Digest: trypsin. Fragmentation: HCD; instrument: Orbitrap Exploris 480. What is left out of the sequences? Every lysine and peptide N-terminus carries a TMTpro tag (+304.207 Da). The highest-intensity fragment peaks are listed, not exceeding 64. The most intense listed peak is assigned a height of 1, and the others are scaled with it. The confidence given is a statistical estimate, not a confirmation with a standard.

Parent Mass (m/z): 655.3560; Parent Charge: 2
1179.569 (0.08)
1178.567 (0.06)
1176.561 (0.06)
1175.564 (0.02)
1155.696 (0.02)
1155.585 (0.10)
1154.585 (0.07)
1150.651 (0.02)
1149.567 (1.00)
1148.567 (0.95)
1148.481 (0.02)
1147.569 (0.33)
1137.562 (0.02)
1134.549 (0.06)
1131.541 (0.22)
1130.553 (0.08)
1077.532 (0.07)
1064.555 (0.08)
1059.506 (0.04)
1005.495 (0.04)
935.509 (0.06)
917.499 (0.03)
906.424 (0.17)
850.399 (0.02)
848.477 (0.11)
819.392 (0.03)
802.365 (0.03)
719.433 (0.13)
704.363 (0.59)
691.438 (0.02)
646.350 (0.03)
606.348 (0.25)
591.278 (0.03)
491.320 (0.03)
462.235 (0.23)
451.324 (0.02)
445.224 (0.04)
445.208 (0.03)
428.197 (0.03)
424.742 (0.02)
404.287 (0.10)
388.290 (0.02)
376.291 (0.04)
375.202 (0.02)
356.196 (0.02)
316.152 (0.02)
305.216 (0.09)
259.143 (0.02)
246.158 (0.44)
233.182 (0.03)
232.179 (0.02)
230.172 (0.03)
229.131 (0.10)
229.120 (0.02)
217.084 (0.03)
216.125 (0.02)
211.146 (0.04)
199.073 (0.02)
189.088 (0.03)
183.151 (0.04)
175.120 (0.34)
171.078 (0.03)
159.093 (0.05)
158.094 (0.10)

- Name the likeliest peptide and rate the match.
  1) VSDLESEAR (0.99)

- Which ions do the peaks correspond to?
  158.094 (y1-NH3); 175.120 (y1); 189.088 (int ES-CO); 199.073 (int ES-H2O); 217.084 (int ES); 229.120 (int DL); 229.131 (y2-NH3); 246.158 (y2); 305.216 (whole tag); 316.152 (int SDL); 375.202 (y3); 376.291 (a1); 404.287 (b1); 445.208 (y4-NH3); 462.235 (y4); 491.320 (b2); 591.278 (y5); 606.348 (b3); 646.350 (precursor-H2O²⁺); 691.438 (a4); 704.363 (y6); 719.433 (b4); 802.365 (y7-NH3); 819.392 (y7); 848.477 (b5); 906.424 (y8); 917.499 (b6-H2O); 935.509 (b6); 1064.555 (b7)

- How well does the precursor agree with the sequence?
  The error is +9.8 ppm, given a calculated m/z of 655.3496.